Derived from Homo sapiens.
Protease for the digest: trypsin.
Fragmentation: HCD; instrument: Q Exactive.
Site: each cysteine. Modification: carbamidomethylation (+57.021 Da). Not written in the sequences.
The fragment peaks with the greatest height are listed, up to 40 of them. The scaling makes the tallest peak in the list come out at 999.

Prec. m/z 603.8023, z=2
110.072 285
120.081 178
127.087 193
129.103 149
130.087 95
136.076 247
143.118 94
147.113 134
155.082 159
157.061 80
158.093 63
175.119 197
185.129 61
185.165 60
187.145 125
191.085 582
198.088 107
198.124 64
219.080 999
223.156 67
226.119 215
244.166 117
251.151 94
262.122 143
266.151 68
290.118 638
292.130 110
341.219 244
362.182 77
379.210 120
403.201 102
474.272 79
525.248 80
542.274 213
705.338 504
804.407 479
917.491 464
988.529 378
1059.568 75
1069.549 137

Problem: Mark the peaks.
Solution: 120.081 is imm(F), 136.076 is imm(Y), 155.082 is b2-CH4SO, 158.093 is y1-NH3, 175.119 is y1, 185.129 is internal AL, 191.085 is a2, 219.080 is b2, 226.119 is b3-CH4SO, 262.122 is a3, 290.118 is b3, 362.182 is y3-NH3, 379.210 is y3, 403.201 is b4, 525.248 is y4-NH3, 542.274 is y4, 705.338 is y5, 804.407 is y6, 917.491 is y7, 988.529 is y8, 1059.568 is y9

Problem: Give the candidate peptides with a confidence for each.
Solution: M(+15.99)AALVYYGFR (prob. 99%)

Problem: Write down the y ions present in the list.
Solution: y1, y3, y4, y5, y6, y7, y8 and y9.

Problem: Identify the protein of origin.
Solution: Long-chain fatty acid transport protein 4 (SLC27A4, Q6P1M0), residues 266 to 275.

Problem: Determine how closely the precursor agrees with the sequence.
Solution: The calculated value is m/z 603.8024, and the resulting error is -0.2 ppm.

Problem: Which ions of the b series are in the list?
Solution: b2, b3 and b4.